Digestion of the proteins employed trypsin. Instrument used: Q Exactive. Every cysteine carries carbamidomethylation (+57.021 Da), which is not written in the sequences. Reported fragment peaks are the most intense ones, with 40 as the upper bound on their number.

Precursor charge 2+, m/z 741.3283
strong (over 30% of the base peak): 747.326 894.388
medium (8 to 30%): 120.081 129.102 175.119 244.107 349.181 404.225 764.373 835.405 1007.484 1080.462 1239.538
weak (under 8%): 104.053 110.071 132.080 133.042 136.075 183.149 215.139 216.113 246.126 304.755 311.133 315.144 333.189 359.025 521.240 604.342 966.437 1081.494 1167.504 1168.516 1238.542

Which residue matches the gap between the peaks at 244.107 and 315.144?
Subtraction gives 71.037, which matches the residue mass of alanine (A) (71.037).

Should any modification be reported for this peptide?
The answer is no.

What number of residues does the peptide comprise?
13 residues in total.

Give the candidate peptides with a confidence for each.
1. GWACLFPEGDSSR (confidence 0.99)

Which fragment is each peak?
F immonium	120.081
C(cam) immonium	133.042
y1	175.119
a2	216.113
b2	244.107
b3	315.144
y3	349.181
y7	747.326
y8	894.388
y9	1007.484
y10	1167.504
y10 iso1	1168.516
y11	1238.542
y11 iso1	1239.538

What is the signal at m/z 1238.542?
Identity of m/z 1238.542: y11 - the last 11 residues (ACLFPEGDSSR), charge 1+.

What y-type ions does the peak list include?
y1, y3, y7, y8, y9, y10 and y11.

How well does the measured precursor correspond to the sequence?
m/z (calc) = 741.3275; error = +1.0 ppm.

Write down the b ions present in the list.
b2 and b3.